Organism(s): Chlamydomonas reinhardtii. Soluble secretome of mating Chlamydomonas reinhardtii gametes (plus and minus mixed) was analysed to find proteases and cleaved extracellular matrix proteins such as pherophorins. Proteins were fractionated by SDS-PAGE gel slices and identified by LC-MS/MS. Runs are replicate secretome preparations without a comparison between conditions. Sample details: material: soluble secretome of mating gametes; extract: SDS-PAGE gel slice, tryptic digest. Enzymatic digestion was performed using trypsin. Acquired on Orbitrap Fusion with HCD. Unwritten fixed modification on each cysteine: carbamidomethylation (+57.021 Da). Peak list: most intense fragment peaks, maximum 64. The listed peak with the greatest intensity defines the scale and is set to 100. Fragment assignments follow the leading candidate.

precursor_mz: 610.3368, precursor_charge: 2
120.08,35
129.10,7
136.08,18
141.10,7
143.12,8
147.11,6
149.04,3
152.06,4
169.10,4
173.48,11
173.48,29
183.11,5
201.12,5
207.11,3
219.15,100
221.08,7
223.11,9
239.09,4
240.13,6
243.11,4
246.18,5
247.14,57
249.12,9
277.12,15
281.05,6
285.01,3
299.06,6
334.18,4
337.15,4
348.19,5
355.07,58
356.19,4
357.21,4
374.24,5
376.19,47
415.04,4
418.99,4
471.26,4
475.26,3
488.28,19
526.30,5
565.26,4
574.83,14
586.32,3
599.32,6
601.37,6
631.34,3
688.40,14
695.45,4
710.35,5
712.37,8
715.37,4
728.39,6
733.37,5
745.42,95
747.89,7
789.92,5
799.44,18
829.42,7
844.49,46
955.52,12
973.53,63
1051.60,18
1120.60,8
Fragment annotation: 147.11 is y1, 246.18 is y2, 374.24 is y3, 488.28 is y4, 601.37 is y5, 688.40 is y6, 745.42 is y7, 844.49 is y8, 973.53 is y9, 1120.60 is y10, 247.14 is b2, 376.19 is b3, 475.26 is b4, 129.10 is y1-H2O, 357.21 is y3-NH3, 471.26 is y4-NH3, 728.39 is y7-NH3, 955.52 is y9-H2O, 219.15 is a2, 348.19 is a3, 183.11 is SL-H2O internal, 201.12 is SL internal, 243.11 is NQ internal, 249.12 is FE-CO internal, 277.12 is FE internal, 356.19 is LNQ internal, 120.08 is imm F
Ranking: {"VFEVGSLNQVK": "99%"}
Modified residues: none | Chemical formula: C55H90N14O17 | Calculated monoisotopic mass: 1218.6608 Da | Intensity explained: 65% | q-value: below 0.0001 | Protein: Serine-threonine kinase receptor-associated protein (CHLRE_06g302750v5, A8INH7) | Residues: 210-220 | Protein's organism: Chlamydomonas reinhardtii | Neutral mass: 1218.659 Da | Residues the ladder does not order: none